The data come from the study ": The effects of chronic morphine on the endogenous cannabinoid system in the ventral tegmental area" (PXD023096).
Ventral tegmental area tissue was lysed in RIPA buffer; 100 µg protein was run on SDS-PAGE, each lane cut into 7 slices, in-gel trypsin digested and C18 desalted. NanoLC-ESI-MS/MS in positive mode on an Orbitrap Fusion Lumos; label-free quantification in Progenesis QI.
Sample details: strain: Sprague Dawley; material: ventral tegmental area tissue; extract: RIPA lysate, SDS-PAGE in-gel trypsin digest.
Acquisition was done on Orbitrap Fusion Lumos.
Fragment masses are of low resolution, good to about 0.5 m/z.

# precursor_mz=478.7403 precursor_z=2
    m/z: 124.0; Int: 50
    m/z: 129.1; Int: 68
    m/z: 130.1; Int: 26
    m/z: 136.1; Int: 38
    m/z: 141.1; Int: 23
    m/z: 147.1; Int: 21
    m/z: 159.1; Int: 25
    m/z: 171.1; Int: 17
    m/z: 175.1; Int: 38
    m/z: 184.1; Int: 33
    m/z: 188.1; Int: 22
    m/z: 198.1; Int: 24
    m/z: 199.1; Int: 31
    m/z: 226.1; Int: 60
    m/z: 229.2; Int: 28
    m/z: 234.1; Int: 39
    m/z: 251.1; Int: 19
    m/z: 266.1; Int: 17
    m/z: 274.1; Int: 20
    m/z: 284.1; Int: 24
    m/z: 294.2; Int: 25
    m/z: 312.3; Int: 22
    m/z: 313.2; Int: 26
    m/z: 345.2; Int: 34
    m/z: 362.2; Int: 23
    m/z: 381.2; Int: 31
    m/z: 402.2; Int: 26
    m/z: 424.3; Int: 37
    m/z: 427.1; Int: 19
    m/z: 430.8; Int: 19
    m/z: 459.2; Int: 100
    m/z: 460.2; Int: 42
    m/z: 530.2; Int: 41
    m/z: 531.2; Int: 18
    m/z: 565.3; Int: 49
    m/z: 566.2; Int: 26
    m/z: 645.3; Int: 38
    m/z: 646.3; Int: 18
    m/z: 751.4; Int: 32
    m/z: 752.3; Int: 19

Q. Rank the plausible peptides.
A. [-17.0265]-QSIDAPQSK (high)

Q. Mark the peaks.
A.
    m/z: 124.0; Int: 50 unassigned
    m/z: 129.1; Int: 68 y1-H2O
    m/z: 130.1; Int: 26 unassigned
    m/z: 136.1; Int: 38 unassigned
    m/z: 141.1; Int: 23 unassigned
    m/z: 147.1; Int: 21 y1
    m/z: 159.1; Int: 25 unassigned
    m/z: 171.1; Int: 17 a2
    m/z: 175.1; Int: 38 unassigned
    m/z: 184.1; Int: 33 unassigned
    m/z: 188.1; Int: 22 unassigned
    m/z: 198.1; Int: 24 unassigned
    m/z: 199.1; Int: 31 b2
    m/z: 226.1; Int: 60 unassigned
    m/z: 229.2; Int: 28 unassigned
    m/z: 234.1; Int: 39 y2
    m/z: 251.1; Int: 19 unassigned
    m/z: 266.1; Int: 17 y5 2+
    m/z: 274.1; Int: 20 unassigned
    m/z: 284.1; Int: 24 a3
    m/z: 294.2; Int: 25 b3-H2O
    m/z: 312.3; Int: 22 b3
    m/z: 313.2; Int: 26 unassigned
    m/z: 345.2; Int: 34 unassigned
    m/z: 362.2; Int: 23 y3
    m/z: 381.2; Int: 31 unassigned
    m/z: 402.2; Int: 26 unassigned
    m/z: 424.3; Int: 37 unassigned
    m/z: 427.1; Int: 19 b4
    m/z: 430.8; Int: 19 unassigned
    m/z: 459.2; Int: 100 y4
    m/z: 460.2; Int: 42 y4 iso1
    m/z: 530.2; Int: 41 y5
    m/z: 531.2; Int: 18 y5 iso1
    m/z: 565.3; Int: 49 unassigned
    m/z: 566.2; Int: 26 unassigned
    m/z: 645.3; Int: 38 y6
    m/z: 646.3; Int: 18 y6 iso1
    m/z: 751.4; Int: 32 unassigned
    m/z: 752.3; Int: 19 unassigned

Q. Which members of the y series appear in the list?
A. y1, y2, y3, y4, y5 and y6.

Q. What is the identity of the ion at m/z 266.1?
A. Peak at m/z 266.1, assigned y5 2+: the last 5 residues (APQSK), charge 2+.